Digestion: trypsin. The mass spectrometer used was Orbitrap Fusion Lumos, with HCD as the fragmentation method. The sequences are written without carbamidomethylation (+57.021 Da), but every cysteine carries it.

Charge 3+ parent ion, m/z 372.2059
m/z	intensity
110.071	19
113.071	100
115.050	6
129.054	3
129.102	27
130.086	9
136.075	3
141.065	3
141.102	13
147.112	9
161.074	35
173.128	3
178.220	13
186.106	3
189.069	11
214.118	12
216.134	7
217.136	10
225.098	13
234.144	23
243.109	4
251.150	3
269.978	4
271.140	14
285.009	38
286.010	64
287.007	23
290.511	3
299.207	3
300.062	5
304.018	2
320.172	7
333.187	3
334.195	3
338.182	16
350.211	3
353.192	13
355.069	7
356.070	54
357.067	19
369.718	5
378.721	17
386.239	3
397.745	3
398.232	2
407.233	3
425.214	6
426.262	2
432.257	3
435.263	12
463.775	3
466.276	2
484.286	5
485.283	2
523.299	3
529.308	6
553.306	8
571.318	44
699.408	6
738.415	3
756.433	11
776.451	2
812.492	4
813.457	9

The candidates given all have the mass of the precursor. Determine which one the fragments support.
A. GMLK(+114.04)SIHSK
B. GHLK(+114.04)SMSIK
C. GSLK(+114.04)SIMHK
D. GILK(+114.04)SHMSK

Answer: A (GMLK(+114.04)SIHSK). b and y ions matched: 9 for A, 1 for B, 1 for C and 2 for D.

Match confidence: very strong, 99%
Peak identities: 147.112 y1, 234.144 y2, 186.106 y3++, 484.286 y4, 571.318 y5, 813.457 y6, 407.233 y6++, 463.775 y7++, 189.069 b2, 129.102 y1-H2O, 130.086 y1-NH3, 216.134 y2-H2O, 353.192 y3-H2O, 466.276 y4-H2O, 553.306 y5-H2O, 161.074 a2, 320.172 internal SIH-H2O, 338.182 internal SIH, 425.214 internal SIHS, 110.071 imm H